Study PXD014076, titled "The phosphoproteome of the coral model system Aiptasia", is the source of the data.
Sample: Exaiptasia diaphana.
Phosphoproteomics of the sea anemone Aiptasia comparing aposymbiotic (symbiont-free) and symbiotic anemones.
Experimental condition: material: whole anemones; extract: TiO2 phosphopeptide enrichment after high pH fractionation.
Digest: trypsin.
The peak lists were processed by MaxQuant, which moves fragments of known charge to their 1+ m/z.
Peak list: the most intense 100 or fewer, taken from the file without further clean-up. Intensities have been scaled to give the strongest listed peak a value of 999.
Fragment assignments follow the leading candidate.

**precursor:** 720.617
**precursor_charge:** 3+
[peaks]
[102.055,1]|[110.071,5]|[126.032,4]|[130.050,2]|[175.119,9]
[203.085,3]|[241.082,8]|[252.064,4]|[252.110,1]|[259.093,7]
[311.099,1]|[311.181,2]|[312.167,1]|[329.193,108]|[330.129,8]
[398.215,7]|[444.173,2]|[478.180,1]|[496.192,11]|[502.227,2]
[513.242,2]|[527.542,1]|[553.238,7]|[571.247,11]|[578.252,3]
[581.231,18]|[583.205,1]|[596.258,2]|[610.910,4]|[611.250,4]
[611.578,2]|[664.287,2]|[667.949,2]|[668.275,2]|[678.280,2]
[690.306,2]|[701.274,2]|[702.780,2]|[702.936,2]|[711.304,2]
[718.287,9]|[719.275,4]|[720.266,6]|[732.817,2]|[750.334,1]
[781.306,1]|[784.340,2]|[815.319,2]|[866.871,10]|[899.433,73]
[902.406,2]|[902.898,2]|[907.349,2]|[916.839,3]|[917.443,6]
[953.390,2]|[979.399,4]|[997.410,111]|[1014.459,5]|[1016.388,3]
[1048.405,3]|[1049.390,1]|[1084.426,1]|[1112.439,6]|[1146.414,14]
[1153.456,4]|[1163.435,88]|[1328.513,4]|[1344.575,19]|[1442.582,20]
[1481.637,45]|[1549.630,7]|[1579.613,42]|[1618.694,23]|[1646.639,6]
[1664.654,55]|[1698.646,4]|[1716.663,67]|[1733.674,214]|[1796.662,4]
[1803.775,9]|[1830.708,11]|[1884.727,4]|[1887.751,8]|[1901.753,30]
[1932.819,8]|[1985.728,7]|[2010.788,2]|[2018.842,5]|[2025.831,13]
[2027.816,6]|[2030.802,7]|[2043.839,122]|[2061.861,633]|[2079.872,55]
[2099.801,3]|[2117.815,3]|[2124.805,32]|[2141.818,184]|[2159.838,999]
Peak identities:
ion	m/z
y1	175.119
y3	329.193
y4	496.192
y8	997.410
y9	1112.439
y11	1328.513
y13	1579.613
y14	1716.663
y15	1830.708
y15³⁺	610.910
y16	1901.753
y17	2030.802
b1	130.050
b2	259.093
b3	330.129
b4	444.173
b5	581.231
b6	718.287
b9	1048.405
b10	1163.435
b13	1549.630
b14	1664.654
b17	1985.728
y3-H2O	311.181
y3-NH3	312.167
y4-H3PO4	398.215
y4-H2O	478.180
y5-H3PO4	513.242
y8-H3PO4	899.433
y8-H2O	979.399
y9-H3PO4	1014.459
y12-H3PO4	1344.575
y13-H3PO4	1481.637
y13-H2O²⁺	781.306
y14-H3PO4	1618.694
y15-H3PO4²⁺	866.871
y15-NH3²⁺	907.349
y16-H3PO4	1803.775
y16-NH3	1884.727
y17-H3PO4	1932.819
b2-H2O	241.082
b10-NH3	1146.414
b14-H2O	1646.639
b15-H3PO4	1733.674
b17-H3PO4	1887.751
a1	102.055
a5	553.238
parent	2159.838
internal EDTR	502.227
immonium H	110.071
y15³⁺+i	611.250
ID: (+42.01)-SEANHHNSEDTREDS(+79.97)PGR
Assignment confidence: 0.90
Could also be: none in contention
Mods: acetylation on the N-terminus and phosphorylation on S15
Formula: C80H123N30O39P
Calculated mass: 2158.8301 Da
Share of listed intensity explained: 64%
Bonds covered: 13 of 17
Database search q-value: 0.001
Protein: RRM domain-containing protein (A0A913WWF5)
Position in protein: 2-19
Precursor neutral mass: 2158.829 Da
Residues the ladder does not order: S8-E9, T11-E13, P16-G17